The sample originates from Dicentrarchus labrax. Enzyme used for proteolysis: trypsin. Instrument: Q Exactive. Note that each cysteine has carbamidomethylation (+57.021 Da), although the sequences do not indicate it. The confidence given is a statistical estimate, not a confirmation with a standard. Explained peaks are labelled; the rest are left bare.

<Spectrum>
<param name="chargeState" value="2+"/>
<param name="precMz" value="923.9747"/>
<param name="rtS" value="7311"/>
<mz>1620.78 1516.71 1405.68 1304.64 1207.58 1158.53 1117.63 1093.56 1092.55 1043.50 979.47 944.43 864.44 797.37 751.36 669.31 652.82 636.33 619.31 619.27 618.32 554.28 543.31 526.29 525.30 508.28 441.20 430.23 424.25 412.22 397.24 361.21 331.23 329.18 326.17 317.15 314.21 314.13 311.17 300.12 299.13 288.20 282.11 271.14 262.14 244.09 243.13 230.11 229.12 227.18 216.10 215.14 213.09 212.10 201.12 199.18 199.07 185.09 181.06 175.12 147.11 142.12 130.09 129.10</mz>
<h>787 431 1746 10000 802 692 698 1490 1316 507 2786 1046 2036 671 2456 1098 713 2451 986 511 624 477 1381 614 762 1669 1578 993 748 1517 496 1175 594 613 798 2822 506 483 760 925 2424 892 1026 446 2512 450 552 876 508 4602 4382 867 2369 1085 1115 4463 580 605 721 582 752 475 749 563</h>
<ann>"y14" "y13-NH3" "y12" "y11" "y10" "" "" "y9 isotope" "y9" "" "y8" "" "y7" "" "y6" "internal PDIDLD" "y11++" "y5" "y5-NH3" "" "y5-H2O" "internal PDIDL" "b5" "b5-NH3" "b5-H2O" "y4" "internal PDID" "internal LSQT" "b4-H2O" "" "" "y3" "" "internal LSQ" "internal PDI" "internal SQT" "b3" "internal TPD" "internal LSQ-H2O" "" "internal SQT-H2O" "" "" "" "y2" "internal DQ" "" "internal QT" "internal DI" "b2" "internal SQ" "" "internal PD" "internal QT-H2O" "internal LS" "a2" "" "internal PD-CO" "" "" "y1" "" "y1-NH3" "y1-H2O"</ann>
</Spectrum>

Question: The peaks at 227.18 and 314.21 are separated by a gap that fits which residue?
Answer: They sit 87.03 apart, and that matches serine (S) (residue mass 87.03).

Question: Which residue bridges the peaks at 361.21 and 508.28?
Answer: A residue mass of 147.07, that of phenylalanine (F), matches the observed gap of 147.07.

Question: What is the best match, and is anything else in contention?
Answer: LLSQTPDIDLDQFVDK
Confidence in the match: confident, 99%

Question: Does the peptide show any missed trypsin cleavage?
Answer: No missed sites.

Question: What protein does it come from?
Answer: Calnexin (canx, A0A8C4NQV1), residues 188 to 203.

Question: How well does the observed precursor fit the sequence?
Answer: With a calculated m/z of 923.9753, the error comes to -0.6 ppm.

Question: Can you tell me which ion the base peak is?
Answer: At m/z 1304.64: y11, corresponding to the last 11 residues (PDIDLDQFVDK), charge 1+.